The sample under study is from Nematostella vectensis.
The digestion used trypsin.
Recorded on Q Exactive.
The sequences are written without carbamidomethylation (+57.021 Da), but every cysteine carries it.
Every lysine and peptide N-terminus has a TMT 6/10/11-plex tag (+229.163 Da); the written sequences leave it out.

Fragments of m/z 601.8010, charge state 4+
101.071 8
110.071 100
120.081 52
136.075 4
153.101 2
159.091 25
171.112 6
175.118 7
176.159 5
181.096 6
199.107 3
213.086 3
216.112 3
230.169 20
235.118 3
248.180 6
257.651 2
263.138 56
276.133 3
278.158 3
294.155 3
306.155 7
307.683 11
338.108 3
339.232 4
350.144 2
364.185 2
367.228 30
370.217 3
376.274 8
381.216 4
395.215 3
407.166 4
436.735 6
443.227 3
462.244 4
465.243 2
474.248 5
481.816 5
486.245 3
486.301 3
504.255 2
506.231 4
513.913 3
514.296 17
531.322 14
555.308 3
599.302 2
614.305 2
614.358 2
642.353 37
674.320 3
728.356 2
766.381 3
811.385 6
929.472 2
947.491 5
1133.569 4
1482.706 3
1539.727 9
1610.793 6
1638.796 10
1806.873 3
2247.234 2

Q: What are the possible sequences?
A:
#1 HFQFTGWPDHGVPAHPTPF, probability 0.99

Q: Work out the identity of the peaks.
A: Q immonium = 101.071, H immonium = 110.071, F immonium = 120.081, W immonium = 159.091, int. PT-CO = 171.112, int. PT-H2O = 181.096, int. PT = 199.107, int. PD = 213.086, whole tag = 230.169, int. HP = 235.118, b(2)++ = 257.651, y(2) = 263.138, int. FQ = 276.133, int. HGV = 294.155, int. PAH = 306.155, a(1) = 339.232, int. PDH = 350.144, y(3) = 364.185, b(1) = 367.228, b(4)++ = 395.215, int. PDHG = 407.166, b(5)-H2O++ = 436.735, y(4)-H2O = 443.227, b(6)-H2O++ = 465.243, b(6)++ = 474.248, a(2) = 486.301, int. PAHPT = 504.255, int. PDHGV = 506.231, b(11)+++ = 513.913, b(2) = 514.296, a(3) = 614.358, b(3) = 642.353, y(7) = 766.381, b(12)-NH3++ = 811.385, b(6)-H2O = 929.472, b(6) = 947.491, b(7) = 1133.569, b(10) = 1482.706, b(11) = 1539.727, a(12) = 1610.793, b(12) = 1638.796, b(14) = 1806.873

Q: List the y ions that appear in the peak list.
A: y2, y3 and y7.

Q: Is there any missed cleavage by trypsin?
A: Missed sites: 0.